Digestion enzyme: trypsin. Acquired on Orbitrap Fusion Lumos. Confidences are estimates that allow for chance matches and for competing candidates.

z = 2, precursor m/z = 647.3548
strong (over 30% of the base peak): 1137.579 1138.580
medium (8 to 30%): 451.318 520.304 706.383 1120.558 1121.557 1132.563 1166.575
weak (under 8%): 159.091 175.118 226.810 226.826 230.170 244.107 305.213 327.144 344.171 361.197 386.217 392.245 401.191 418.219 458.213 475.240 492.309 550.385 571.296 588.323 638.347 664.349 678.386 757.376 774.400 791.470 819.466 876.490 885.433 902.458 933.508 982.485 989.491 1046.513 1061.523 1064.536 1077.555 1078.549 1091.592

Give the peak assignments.
imm. W = 159.091, y_1+ = 175.118, intact tag = 305.213, y_2-NH3+ = 344.171, y_2+ = 361.197, b_1+ = 392.245, y_3-NH3+ = 401.191, y_3+ = 418.219, y_4-NH3+ = 458.213, y_4+ = 475.240, a_2+ = 492.309, b_2+ = 520.304, y_5-NH3+ = 571.296, y_5+ = 588.323, p-H2O++ = 638.347, a_3+ = 678.386, b_3+ = 706.383, y_6-NH3+ = 757.376, y_6+ = 774.400, a_4+ = 791.470, b_4+ = 819.466, b_5+ = 876.490, y_7-NH3+ = 885.433, y_7+ = 902.458, b_6+ = 933.508

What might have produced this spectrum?
(tmtpro)-SQWLGGWR 99%